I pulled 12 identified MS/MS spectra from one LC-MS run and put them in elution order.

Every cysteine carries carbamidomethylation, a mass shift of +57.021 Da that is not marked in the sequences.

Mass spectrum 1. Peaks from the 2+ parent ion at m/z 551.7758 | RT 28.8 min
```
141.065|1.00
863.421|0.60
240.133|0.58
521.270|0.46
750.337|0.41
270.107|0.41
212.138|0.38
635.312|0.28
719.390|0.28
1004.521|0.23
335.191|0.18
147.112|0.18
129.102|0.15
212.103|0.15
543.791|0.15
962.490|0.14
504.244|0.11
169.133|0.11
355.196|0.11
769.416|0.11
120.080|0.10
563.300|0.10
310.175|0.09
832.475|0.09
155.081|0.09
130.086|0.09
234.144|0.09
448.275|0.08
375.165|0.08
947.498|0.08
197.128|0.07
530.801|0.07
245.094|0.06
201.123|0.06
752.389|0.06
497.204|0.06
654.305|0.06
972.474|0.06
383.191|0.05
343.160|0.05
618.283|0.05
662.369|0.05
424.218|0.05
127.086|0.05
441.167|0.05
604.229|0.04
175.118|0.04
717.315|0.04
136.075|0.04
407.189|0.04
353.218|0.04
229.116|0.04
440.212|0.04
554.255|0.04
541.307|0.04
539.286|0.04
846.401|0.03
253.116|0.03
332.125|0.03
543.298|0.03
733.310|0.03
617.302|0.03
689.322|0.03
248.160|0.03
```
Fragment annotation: y1 +K 147.112, y2 +Y 310.175, y3 +N 424.218, y4 +P 521.270, y5 +N 635.312, y6 +D 750.337, y7 +I 863.421, y8 +V 962.490, b1 +[+43.0058]-P 141.065, b2 +V 240.133, b3 +I 353.218, y1-H2O 129.102, y1-NH3 130.086, y3-NH3 407.189, y4-NH3 504.244, y5-NH3 618.283, y6-NH3 733.310, y7-NH3 846.401, a2 212.138, internal ID-CO 201.123, internal NP 212.103, internal ID 229.116, internal IDN 343.160, internal PNY 375.165, Imm-Y 136.075
Possible sequences:
1. [+43.0058]-PVIDNPNYK	99%
Mods: carbamylation on the N-terminus
Calculated monoisotopic mass: 1101.5455 Da
Precursor mass error: -7.6 ppm
Likely interfering peptide: PGDLGVDLTSK, charge 2, m/z 551.29; its peaks: b2 155.081, y2 234.144, b3 270.107, y3 335.191, b4 383.191, b5 440.212, y4 448.275, y5 563.300, b7 654.305, y6 662.369, y7 719.390, y8 832.475, y9 947.498, y10 1004.521

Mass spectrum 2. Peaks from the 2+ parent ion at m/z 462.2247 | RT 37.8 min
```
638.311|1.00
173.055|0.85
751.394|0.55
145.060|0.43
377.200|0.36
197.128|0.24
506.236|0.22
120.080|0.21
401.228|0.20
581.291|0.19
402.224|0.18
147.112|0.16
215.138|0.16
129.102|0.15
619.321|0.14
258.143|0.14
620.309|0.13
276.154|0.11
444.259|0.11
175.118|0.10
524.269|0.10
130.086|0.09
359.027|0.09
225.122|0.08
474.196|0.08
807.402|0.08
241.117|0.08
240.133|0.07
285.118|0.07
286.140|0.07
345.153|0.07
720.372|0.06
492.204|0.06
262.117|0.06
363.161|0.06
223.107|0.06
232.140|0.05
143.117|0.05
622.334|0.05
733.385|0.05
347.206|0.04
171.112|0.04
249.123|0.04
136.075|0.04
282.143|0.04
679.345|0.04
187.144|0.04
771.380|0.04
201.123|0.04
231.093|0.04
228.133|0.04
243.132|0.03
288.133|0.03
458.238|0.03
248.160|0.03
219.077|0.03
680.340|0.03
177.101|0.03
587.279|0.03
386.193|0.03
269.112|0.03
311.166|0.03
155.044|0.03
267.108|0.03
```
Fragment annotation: y1 +K 147.112, y2 +E 276.154, y3 +T 377.200, y4 +F 524.269, y5 +G 581.291, y6 +G 638.311, y7 +L 751.394, b1 +[+43.0058]-E 173.055, b2 +L 286.140, y1-H2O 129.102, y1-NH3 130.086, y5-H2O++ 282.143, y7-H2O 733.385, a1 145.060, a2 258.143, internal LG-CO 143.117, internal LG 171.112, internal LGG 228.133, internal FT 249.123, internal GGF 262.117, Imm-F 120.080
Possible sequences:
1. [+43.0058]-ELGGFTEK	99%
Mods: carbamylation on the N-terminus
Calculated monoisotopic mass: 922.4396 Da
Precursor mass error: -5.2 ppm

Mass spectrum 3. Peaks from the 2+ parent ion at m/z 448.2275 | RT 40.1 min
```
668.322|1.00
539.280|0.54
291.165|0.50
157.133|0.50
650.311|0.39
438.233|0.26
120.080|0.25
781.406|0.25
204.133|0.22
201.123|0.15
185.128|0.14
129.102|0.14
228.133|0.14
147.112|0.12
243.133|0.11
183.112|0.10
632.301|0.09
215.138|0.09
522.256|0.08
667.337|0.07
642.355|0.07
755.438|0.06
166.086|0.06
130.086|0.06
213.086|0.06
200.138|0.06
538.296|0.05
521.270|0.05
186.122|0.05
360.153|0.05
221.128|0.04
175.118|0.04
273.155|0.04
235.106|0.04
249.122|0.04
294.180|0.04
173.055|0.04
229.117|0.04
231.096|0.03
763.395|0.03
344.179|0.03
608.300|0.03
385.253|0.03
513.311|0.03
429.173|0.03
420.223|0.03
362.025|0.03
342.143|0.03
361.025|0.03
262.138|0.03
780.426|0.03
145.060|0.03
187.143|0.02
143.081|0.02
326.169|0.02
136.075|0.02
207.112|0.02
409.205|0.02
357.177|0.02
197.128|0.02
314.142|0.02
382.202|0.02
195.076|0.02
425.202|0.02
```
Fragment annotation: y1 +K 147.112, y2 +G 204.133, y3 +S 291.165, y4 +F 438.233, y5 +T 539.280, y6 +E 668.322, y7 +I 781.406, b2 +[+43.0058]-AI 228.133, b3 +E 357.177, y1-H2O 129.102, y1-NH3 130.086, y2-H2O 186.122, y3-H2O 273.155, y4-H2O 420.223, y5-H2O 521.270, y5-NH3 522.256, y6-H2O 650.311, y7-H2O 763.395, y7-H2O++ 382.202, a2 200.138, internal SG 145.060, internal FS-CO 207.112, internal ET-H2O 213.086, internal IE-CO 215.138, internal TF-CO 221.128, internal ET 231.096, internal FS 235.106, internal IE 243.133, internal TF 249.122, internal IET-H2O 326.169, internal IET 344.179, Imm-F 120.080
Possible sequences:
1. [+43.0058]-AIETFSGK	99%
Mods: carbamylation on the N-terminus
Calculated monoisotopic mass: 894.4447 Da
Precursor mass error: -4.7 ppm

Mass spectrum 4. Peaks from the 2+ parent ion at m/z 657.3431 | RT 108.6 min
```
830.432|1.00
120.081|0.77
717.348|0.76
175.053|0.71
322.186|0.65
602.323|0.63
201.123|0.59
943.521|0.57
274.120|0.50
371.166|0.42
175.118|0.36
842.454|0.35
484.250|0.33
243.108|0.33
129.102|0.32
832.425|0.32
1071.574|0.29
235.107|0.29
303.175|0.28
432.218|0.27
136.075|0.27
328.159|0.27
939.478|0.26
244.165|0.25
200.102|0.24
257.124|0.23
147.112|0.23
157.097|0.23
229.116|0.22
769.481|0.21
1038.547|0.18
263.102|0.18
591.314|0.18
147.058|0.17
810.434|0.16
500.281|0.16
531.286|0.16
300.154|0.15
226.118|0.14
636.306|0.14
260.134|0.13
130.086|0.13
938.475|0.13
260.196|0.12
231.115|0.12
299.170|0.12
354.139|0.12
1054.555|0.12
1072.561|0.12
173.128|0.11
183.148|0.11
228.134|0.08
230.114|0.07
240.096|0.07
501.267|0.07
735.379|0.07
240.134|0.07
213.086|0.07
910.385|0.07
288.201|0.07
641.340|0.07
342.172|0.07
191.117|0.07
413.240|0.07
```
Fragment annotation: y1 +R 175.118, y2 +Q 303.175, y3 +E 432.218, y4 +V 531.286, y5 +A 602.323, y6 +D 717.348, y7 +L 830.432, y8 +L 943.521, y9 +Q 1071.574, b2 +[+43.0058]-AQ 243.108, b3 +Q 371.166, b4 +L 484.250, y9-NH3 1054.555, y10-H2O++ 591.314, b3-NH3 354.139, internal LDA 300.154, internal LLDA 413.240
Possible sequences:
1. [+43.0058]-AQQLLDAVEQR	99%
Mods: carbamylation on the N-terminus
Calculated monoisotopic mass: 1312.6735 Da
Precursor mass error: -1.4 ppm

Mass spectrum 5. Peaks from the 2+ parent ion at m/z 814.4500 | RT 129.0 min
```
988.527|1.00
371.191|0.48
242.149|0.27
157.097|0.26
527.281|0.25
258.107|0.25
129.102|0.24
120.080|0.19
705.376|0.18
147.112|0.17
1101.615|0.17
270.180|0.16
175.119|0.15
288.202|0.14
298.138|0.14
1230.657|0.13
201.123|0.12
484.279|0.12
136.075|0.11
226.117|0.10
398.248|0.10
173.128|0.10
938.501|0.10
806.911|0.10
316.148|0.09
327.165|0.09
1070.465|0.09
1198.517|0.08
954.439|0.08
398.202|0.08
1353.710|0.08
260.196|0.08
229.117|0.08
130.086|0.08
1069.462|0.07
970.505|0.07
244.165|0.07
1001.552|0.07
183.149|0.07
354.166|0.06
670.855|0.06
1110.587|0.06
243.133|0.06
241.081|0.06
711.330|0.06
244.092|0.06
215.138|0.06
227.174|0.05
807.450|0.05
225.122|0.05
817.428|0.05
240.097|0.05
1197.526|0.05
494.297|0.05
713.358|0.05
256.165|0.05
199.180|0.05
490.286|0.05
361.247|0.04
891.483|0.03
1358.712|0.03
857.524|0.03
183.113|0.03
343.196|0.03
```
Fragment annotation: y1 +K 147.112, y2 +L 260.196, y3 +T 361.247, y4 +E 490.286, y6 +SQ 705.376, y8 +SV 891.483, y9 +P 988.527, y10 +L 1101.615, y11 +E 1230.657, y12 +Q 1358.712, b1 +[+43.0058]-I 157.097, b2 +L 270.180, b4 +QE 527.281, y1-NH3 130.086, y12-H2O++ 670.855, a1 129.102, internal TL 215.138, internal EL-H2O 225.122, internal QE-H2O 240.097, internal LQ 242.149, internal EL 243.133, internal QE 258.107, internal LQE 371.191, internal LQEL 484.279
Possible sequences:
1. [+43.0058]-ILQELPSVSQETLK	90%
Mods: carbamylation on the N-terminus
Calculated monoisotopic mass: 1626.8829 Da
Precursor mass error: +1.6 ppm

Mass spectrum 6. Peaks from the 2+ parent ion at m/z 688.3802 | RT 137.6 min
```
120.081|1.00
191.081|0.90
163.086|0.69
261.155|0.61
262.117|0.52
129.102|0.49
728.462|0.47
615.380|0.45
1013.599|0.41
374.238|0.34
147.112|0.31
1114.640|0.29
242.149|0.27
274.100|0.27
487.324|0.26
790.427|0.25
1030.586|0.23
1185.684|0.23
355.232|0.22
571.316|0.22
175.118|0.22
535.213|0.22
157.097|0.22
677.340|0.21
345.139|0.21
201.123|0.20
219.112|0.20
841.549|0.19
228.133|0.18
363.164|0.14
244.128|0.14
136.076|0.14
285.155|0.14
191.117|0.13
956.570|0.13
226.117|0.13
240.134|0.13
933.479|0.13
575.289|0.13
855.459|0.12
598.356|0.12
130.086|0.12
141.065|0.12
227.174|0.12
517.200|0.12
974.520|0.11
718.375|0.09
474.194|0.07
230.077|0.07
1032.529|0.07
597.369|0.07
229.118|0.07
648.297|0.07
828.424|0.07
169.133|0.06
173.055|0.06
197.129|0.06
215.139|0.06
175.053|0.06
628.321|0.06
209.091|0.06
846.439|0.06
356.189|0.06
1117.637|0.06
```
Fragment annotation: y1 +K 147.112, y2 +N 261.155, y3 +I 374.238, y4 +I 487.324, y5 +Q 615.380, y6 +I 728.462, y7 +I 841.549, y8 +D 956.570, y9 +G 1013.599, y10 +T 1114.640, y11 +A 1185.684, b1 +[+43.0058]-F 191.081, b2 +A 262.117, b3 +T 363.164, b5 +GD 535.213, b6 +I 648.297, y1-H2O 129.102, y1-NH3 130.086, y2-NH3 244.128, y5-NH3 598.356, b5-H2O 517.200, a1 163.086, internal GD 173.055, internal DI-CO 201.123, internal II 227.174, internal IN 228.133, internal DI 229.118, internal IQ 242.149, internal TGD 274.100, internal ATGD 345.139, internal IIQ 355.232, Imm-F 120.081
Possible sequences:
1. [+43.0058]-FATGDIIQIINK	99%
Mods: carbamylation on the N-terminus
Calculated monoisotopic mass: 1374.7507 Da
Precursor mass error: -3.5 ppm

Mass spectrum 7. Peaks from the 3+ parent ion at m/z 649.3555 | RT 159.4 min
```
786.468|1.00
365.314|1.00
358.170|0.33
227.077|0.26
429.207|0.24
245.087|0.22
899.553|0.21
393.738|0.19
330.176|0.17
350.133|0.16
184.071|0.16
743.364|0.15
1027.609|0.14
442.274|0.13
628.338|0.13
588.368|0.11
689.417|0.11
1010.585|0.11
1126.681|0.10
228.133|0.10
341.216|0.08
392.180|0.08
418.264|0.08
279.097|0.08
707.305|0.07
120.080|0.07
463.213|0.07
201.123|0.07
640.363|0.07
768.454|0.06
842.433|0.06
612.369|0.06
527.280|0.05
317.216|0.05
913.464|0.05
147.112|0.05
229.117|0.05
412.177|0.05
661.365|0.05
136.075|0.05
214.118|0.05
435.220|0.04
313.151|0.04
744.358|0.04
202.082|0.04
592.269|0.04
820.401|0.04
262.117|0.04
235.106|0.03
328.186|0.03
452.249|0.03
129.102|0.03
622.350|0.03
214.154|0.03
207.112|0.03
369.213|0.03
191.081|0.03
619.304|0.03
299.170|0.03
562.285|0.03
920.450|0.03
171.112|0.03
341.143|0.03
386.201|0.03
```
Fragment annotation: y1 +K 147.112, y3 +GI 317.216, y4 +T 418.264, y6 +GL 588.368, y7 +T 689.417, y8 +P 786.468, y8++ 393.738, y9 +L 899.553, y10 +Q 1027.609, y11 +V 1126.681, b2 +[+43.0058]-SN 245.087, b3 +L 358.170, b4 +A 429.207, b5 +Y 592.269, y1-H2O 129.102, y4-NH3++ 201.123, y8-H2O 768.454, y10-NH3 1010.585, b2-H2O 227.077, b3-NH3 341.143, b4-NH3 412.177, a3 330.176, internal GL 171.112, internal AY-CO 207.112, internal NL 228.133, internal DI 229.117, internal AY 235.106, internal YD 279.097, internal NLA 299.170, internal DIV 328.186, internal IVQ 341.216, internal AYD 350.133, internal LPTG 369.213, internal YDI 392.180, internal LAYD 463.213, internal PTGLTG 527.280, Imm-Y 136.075
Possible sequences:
1. [+43.0058]-SNLAYDIVQLPTGLTGIK	99%
Mods: carbamylation on the N-terminus
Calculated monoisotopic mass: 1945.0520 Da
Precursor mass error: -3.8 ppm

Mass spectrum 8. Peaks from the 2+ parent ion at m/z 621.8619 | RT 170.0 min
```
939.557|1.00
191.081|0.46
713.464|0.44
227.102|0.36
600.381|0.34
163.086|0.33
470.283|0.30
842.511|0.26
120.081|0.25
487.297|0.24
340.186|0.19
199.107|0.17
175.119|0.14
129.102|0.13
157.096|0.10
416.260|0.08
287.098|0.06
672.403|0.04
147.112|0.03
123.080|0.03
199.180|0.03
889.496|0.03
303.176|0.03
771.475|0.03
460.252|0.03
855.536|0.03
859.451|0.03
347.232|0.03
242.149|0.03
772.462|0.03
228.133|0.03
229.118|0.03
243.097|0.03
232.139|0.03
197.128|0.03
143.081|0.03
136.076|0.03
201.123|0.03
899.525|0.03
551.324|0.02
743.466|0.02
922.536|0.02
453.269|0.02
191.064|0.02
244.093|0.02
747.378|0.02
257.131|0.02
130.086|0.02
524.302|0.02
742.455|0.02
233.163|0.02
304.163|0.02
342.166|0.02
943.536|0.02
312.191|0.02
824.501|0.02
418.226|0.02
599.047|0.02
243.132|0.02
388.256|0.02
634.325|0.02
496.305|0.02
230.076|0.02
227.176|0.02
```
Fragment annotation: y1 +R 175.119, y2 +Q 303.176, y3 +L 416.260, y4 +A 487.297, y5 +L 600.381, y6 +I 713.464, y7 +E 842.511, y8 +P 939.557, y8++ 470.283, b1 +[+43.0058]-F 191.081, b2 +L 304.163, y7-H2O 824.501, b8-H2O 922.536, a1 163.086, internal PE-CO 199.107, internal IL-CO 199.180, internal PE 227.102, internal IL 227.176, internal LQ 242.149, internal EI 243.132, internal LPE 340.186, internal LPEI 453.269, internal PEILA 524.302, Imm-F 120.081
Possible sequences:
1. [+43.0058]-FLPEILALQR	99%
Mods: carbamylation on the N-terminus
Calculated monoisotopic mass: 1241.7132 Da
Precursor mass error: -3.2 ppm

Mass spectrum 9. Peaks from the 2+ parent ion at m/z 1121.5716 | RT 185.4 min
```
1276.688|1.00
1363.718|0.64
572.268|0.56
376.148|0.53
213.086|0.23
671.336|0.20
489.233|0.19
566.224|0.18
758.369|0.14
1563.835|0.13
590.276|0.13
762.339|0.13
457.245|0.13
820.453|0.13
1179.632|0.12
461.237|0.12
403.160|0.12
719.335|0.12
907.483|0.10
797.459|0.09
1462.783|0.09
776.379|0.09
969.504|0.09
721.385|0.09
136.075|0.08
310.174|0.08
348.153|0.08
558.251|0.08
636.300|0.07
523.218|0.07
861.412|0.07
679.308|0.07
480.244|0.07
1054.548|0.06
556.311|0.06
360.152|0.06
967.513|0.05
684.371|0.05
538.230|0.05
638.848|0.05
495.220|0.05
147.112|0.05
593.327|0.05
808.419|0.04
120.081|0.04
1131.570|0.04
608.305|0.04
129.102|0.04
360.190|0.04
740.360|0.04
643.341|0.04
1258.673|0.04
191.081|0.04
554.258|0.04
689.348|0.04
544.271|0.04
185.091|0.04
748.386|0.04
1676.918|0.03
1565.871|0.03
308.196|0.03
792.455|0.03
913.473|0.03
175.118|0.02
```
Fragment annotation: y1 +K 147.112, y2 +Y 310.174, y3 +F 457.245, y4 +V 556.311, y5 +Q 684.371, y6 +L 797.459, y8 +GD 969.504, y10 +PI 1179.632, y11 +P 1276.688, y11++ 638.848, y12 +S 1363.718, y13 +V 1462.783, y14 +T 1563.835, y15 +L 1676.918, b1 +[+43.0058]-F 191.081, b3 +PD 403.160, b4 +Y 566.224, b5 +L 679.308, y1-H2O 129.102, y11-H2O 1258.673, b6-H2O 762.339, b7-H2O 861.412, a4 538.230, internal SP 185.091, internal PD 213.086, internal PPI 308.196, internal PDY 376.148, internal PPIGD 480.244, internal PDYL 489.233, internal PDYLT 590.276, internal PPIGDL 593.327, internal PDYLTV 689.348, Imm-F 120.081, Imm-Y 136.075
Possible sequences:
1. [+43.0058]-FPDYLTVSPPIGDLQVFYK	99%
Mods: carbamylation on the N-terminus
Calculated monoisotopic mass: 2241.1358 Da
Precursor mass error: -3.2 ppm

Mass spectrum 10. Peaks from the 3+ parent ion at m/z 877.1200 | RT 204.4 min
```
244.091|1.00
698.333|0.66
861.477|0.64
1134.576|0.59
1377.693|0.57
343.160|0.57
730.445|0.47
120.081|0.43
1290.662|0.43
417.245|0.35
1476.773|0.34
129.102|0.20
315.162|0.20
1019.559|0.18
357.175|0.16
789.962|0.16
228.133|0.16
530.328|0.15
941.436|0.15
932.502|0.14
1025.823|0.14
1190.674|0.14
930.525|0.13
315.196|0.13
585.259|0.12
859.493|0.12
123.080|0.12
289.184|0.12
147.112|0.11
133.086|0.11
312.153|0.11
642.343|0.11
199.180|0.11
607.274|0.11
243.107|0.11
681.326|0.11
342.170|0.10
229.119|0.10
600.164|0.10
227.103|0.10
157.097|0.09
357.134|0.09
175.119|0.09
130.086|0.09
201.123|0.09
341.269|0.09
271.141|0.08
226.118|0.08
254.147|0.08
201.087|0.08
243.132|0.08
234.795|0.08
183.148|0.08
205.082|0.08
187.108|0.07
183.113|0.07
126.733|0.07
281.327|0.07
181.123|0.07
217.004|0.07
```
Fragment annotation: y1 +K 147.112, y3 +AA 289.184, y4 +Q 417.245, y5 +I 530.328, y7 +SL 730.445, y8 +M 861.477, y9 +A 932.502, y10 +S 1019.559, y11 +D 1134.576, y13 +GV 1290.662, y14 +S 1377.693, y15 +V 1476.773, b2 +[+43.0058]-AE 244.091, b3 +V 343.160, b5 +QN 585.259, b6 +L 698.333, b9 +GGE 941.436, y1-H2O 129.102, y1-NH3 130.086, y2-NH3 201.123, b6-NH3 681.326, a3 315.162, internal GV 157.097, internal VS 187.108, internal VQ 228.133, internal EV 229.119, internal QN 243.107, internal EL 243.132, internal EVQ 357.175
Possible sequences:
1. [+43.0058]-AEVQNLGGELVVSGVDSAMSLIQAAK	99%
Mods: carbamylation on the N-terminus
Calculated monoisotopic mass: 2628.3429 Da
Precursor mass error: -1.8 ppm

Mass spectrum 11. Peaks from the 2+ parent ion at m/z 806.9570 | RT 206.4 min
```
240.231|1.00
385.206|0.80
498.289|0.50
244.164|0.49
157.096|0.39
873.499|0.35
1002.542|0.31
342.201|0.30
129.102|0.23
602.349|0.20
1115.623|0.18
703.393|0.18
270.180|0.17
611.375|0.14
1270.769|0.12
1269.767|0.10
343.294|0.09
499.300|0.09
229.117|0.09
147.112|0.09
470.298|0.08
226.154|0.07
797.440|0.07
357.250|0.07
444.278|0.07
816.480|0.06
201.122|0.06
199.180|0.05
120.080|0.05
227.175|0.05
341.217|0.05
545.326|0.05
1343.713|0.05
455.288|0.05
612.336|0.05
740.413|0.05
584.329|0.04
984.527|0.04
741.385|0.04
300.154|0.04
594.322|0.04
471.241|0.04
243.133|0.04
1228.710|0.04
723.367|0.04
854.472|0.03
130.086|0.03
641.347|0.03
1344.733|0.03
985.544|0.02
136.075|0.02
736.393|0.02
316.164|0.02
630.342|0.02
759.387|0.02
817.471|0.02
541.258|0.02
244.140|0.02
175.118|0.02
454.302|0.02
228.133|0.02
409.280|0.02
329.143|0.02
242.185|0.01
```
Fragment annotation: y1 +K 147.112, y2 +P 244.164, y3 +L 357.250, y4 +S 444.278, y5 +T 545.326, y6 +G 602.349, y7 +T 703.393, y8 +L 816.480, y9 +G 873.499, y10 +E 1002.542, y11 +L 1115.623, y12 +L 1228.710, b1 +[+43.0058]-L 157.096, b2 +L 270.180, b3 +D 385.206, b4 +L 498.289, b5 +L 611.375, b6 +E 740.413, b7 +G 797.440, y1-NH3 130.086, y2-H2O 226.154, y10-H2O 984.527, a1 129.102, a2 242.185, a4 470.298, internal LL-CO 199.180, internal SL 201.122, internal LL 227.175, internal LD 229.117, internal LE 243.133, internal LEG 300.154, internal LDL 342.201, internal LDLL 455.288, internal DLLE 471.241
Possible sequences:
1. [+43.0058]-LLDLLEGLTGTSLPK	99%
Mods: carbamylation on the N-terminus
Calculated monoisotopic mass: 1611.9083 Da
Precursor mass error: -5.5 ppm

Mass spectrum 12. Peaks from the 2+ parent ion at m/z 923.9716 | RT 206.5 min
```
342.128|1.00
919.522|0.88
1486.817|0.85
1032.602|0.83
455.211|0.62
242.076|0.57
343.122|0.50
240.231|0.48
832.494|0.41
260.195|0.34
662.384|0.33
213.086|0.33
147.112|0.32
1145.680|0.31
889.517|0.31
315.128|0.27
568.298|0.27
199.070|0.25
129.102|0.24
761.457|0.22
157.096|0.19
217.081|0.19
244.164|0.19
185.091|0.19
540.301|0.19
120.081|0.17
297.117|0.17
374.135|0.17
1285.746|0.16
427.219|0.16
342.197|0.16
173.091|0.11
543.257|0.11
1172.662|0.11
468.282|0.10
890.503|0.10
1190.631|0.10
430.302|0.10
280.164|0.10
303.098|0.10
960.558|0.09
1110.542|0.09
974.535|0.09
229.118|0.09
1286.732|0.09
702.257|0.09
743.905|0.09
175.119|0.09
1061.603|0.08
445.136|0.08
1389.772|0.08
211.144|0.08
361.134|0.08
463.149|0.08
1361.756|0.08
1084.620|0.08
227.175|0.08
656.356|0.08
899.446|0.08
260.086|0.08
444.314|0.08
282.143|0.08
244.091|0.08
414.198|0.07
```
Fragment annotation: y1 +K 147.112, y2 +L 260.195, y4 +AV 430.302, y6 +MT 662.384, y7 +V 761.457, y8 +A 832.494, y9 +S 919.522, y10 +L 1032.602, y11 +L 1145.680, y13 +DE 1389.772, y14 +P 1486.817, y14++ 743.905, b2 +[+43.0058]-DT 260.086, b3 +T 361.134, b6 +PDE 702.257, y1-H2O 129.102, b2-H2O 242.076, b3-H2O 343.122, internal TA 173.091, internal PD-CO 185.091, internal PD 213.086, internal LL 227.175, internal PDE 342.128, internal PDEL 455.211, internal PDELL 568.298
Possible sequences:
1. [+43.0058]-DTTPDELLSAVMTAVLK	99%
Mods: carbamylation on the N-terminus
Calculated monoisotopic mass: 1845.9394 Da
Precursor mass error: -5.8 ppm

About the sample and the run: Material from Homo sapiens was analysed. The protease used was trypsin. MS/MS fragmentation: HCD.